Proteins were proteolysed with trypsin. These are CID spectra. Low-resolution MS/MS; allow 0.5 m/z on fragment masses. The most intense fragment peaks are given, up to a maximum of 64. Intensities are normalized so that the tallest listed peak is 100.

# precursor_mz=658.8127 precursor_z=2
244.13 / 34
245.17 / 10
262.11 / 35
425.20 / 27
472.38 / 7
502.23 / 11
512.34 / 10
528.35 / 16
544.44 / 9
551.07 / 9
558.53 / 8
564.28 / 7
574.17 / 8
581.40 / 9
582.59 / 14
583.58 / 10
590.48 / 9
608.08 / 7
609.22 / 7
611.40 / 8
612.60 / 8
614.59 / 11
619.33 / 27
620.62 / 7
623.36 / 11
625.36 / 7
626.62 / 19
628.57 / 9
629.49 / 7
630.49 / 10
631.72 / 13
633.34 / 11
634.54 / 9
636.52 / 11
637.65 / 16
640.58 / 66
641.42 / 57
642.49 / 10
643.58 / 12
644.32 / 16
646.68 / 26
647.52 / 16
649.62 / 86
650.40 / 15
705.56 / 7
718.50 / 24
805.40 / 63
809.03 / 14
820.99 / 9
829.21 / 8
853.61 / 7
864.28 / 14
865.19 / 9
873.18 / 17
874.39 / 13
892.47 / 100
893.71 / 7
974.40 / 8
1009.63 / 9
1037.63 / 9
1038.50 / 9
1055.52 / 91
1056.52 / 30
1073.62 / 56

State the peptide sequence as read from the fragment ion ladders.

The 2+ precursor at m/z 658.8127 corresponds to a neutral mass of 1315.611 Da.

We read the y series from the C-terminus, starting from water plus a proton (19.018):
y? 472.38: +453.36 = a gap that this step does not resolve
y? 619.33: +146.95 = a gap consistent with F, or M(+15.99)
y? 718.50: +99.17 = V
y? 805.40: +86.90 = S
y? 892.47: +87.07 = S
y? 1055.52: +163.05 = Y
Last y ion to whole peptide (MH+): 261.10 = possibly C(+57.02) + T, or F + N, or M(+15.99) + N

b fragments, read from the N-terminus, starting with one proton (1.007):
b2 262.11: +261.10 = possibly C(+57.02) + T, or F + N, or M(+15.99) + N
b3 425.20: +163.09 = Y
b4 512.34: +87.14 = S
b? 974.40: +462.06 = a gap that this step does not resolve
b? 1073.62: +99.22 = V
The whole peptide (MH+ - H2O) lies 224.99 above the last b ion, matching possibly K/Q + P

Between the cleavages of b 974.40 and y 472.38, by the precursor mass: 129.15 = E

Partial sequence: <gap 261.10>YSSV<gap 146.95>EV<gap 224.99>.

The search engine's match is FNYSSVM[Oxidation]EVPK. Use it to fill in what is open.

FN weighs 261.111, for the gap of 261.10.
M[Oxidation] weighs 147.035, for the gap of 146.95.
PK weighs 225.148, for the gap of 224.99.
Total: 1315.612 Da calculated, 1315.611 Da from the precursor.

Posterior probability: 99%
Fragment assignments: 244.13 = y2 or b2-H2O, 262.11 = b2, 425.20 = b3, 472.38 = y4, 512.34 = b4, 528.35 = y9(2+), 619.33 = y5, 649.62 = parent-H2O(2+), 718.50 = y6, 805.40 = y7, 892.47 = y8, 974.40 = b8, 1055.52 = y9, 1056.52 = y9 iso1, 1073.62 = b9